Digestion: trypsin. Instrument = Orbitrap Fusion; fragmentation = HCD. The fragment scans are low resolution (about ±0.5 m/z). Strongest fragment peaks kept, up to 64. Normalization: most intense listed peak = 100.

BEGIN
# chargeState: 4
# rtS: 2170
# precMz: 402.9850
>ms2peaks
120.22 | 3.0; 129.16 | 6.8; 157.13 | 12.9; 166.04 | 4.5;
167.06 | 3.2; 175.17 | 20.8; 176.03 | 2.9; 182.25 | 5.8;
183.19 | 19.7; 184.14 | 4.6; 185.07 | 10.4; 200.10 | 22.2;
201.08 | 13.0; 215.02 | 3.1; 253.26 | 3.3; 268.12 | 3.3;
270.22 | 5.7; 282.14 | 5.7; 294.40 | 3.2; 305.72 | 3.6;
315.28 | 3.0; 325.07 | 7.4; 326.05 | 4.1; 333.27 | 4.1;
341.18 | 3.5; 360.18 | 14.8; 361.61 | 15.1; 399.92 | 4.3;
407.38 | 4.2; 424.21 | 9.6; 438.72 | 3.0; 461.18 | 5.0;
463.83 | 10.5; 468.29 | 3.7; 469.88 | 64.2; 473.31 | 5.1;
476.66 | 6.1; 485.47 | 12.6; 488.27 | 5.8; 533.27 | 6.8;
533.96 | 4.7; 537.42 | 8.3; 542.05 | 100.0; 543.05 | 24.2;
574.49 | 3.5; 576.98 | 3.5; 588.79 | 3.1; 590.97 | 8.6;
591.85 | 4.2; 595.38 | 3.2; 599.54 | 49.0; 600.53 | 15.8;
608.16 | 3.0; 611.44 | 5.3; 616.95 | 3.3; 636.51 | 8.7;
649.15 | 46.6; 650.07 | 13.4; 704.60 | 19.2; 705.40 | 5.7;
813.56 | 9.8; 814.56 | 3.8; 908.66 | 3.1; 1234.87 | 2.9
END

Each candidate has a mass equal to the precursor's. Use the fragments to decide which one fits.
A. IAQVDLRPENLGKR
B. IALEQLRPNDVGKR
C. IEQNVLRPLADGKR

Best fit: A

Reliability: secure, 99%
Ion assignments: 157.13 = a2 or y1-H2O, 175.17 = y1, 185.07 = b2, 294.40 = y5++, 360.18 = y3, 361.61 = y9+++, 407.38 = y7++, 469.88 = y12-H2O+++, 473.31 = y4, 485.47 = y8++, 542.05 = y9++, 599.54 = y10++, 649.15 = y11++, 813.56 = y7, 814.56 = y7 M+1